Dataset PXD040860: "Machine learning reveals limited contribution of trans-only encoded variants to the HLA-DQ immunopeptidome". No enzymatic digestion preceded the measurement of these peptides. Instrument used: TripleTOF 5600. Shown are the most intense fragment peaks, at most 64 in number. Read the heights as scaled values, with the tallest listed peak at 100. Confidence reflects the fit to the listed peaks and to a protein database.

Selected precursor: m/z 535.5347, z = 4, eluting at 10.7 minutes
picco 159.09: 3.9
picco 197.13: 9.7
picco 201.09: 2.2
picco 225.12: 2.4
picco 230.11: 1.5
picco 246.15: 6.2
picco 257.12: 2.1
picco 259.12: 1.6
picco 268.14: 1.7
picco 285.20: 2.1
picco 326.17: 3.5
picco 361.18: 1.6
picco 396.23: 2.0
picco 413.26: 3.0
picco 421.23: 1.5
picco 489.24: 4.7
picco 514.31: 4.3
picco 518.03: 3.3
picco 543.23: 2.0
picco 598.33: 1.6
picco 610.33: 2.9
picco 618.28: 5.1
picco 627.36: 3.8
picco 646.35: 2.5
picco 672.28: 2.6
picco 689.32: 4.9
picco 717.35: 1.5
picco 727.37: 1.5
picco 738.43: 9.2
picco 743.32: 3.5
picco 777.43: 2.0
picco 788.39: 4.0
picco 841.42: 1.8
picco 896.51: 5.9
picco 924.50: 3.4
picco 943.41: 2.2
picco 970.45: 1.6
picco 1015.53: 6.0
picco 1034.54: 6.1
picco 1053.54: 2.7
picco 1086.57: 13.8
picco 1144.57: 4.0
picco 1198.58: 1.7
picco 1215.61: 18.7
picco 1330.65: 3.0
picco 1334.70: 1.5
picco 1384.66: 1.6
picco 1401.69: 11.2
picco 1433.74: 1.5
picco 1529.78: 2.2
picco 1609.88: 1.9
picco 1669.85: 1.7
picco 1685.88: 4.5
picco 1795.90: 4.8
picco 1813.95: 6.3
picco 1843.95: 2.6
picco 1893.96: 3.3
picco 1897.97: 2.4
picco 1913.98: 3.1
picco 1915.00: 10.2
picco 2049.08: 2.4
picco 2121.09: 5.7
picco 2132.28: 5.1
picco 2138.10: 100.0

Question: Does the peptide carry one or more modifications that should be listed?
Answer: Yes, the following: cyclisation to pyroglutamate on the N-terminus.

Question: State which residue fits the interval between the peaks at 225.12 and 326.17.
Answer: For a gap of 101.05, the match is threonine (T), with residue mass 101.05.

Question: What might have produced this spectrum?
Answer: [-17.0265]-QITQRKWEAAREAEQRR, secure

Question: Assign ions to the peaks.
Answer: 159.09 (W immonium); 197.13 (a2); 225.12 (b2); 326.17 (b3); 413.26 (QRK internal); 514.31 (TQRK internal); 610.33 (b5); 738.43 (b6); 788.39 (y6); 924.50 (b7); 1015.53 (y8); 1053.54 (b8); 1086.57 (y9); 1198.58 (y10-NH3); 1215.61 (y10); 1334.70 (b11-NH3); 1384.66 (y11-NH3); 1401.69 (y11); 1529.78 (y12); 1685.88 (y13); 1813.95 (y14); 1897.97 (y15-NH3); 1915.00 (y15)

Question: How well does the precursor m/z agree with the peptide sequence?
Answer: theoretical_mz=535.5346; error=+0.2 ppm.

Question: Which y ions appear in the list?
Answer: y6, y8, y9, y10, y11, y12, y13, y14 and y15.